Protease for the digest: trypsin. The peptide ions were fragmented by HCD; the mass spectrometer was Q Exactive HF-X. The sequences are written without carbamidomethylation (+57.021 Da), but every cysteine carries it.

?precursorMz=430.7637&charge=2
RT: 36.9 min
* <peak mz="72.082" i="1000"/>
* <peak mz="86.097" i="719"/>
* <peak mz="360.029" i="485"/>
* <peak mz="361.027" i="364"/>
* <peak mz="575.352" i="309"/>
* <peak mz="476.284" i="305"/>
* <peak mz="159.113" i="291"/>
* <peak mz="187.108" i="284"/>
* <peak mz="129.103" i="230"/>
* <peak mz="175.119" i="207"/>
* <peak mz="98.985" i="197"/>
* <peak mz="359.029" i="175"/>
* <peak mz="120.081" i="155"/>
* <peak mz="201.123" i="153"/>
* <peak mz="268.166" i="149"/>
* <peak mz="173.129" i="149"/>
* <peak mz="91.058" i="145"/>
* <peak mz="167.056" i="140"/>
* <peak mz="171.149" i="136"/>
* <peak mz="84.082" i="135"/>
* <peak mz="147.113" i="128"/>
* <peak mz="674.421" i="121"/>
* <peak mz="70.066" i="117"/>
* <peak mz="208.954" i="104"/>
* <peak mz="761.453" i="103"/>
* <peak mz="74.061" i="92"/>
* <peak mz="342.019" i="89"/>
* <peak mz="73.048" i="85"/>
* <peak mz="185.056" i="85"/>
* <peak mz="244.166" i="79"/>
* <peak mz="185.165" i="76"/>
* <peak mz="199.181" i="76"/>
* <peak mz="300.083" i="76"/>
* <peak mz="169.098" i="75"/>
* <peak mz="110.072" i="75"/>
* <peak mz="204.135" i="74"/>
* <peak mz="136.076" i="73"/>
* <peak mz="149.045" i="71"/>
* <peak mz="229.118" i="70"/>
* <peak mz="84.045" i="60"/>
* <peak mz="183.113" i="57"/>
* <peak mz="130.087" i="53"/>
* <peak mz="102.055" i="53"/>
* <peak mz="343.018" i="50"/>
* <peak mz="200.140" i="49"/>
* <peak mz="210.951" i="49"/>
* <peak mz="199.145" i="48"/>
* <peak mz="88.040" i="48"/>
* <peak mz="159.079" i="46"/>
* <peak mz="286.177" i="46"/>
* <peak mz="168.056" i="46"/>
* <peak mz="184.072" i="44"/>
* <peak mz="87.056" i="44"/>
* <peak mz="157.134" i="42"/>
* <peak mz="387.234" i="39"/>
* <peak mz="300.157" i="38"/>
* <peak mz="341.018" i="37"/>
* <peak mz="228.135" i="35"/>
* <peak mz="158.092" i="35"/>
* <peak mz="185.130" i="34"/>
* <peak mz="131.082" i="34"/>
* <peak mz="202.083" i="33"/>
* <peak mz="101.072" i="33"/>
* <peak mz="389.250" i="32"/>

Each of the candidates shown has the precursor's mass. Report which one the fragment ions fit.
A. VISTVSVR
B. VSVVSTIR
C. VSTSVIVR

B, VSVVSTIR.

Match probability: 0.99
Fragment annotation:
72.082 → imm V
86.097 → imm L/I
575.352 → y5
476.284 → y4
159.113 → a2
187.108 → b2
175.119 → y1
268.166 → b3-H2O
171.149 → internal VV-CO
674.421 → y6
761.453 → y7
74.061 → imm T
169.098 → b2-H2O
199.145 → internal VV
286.177 → b3
158.092 → y1-NH3
389.250 → y3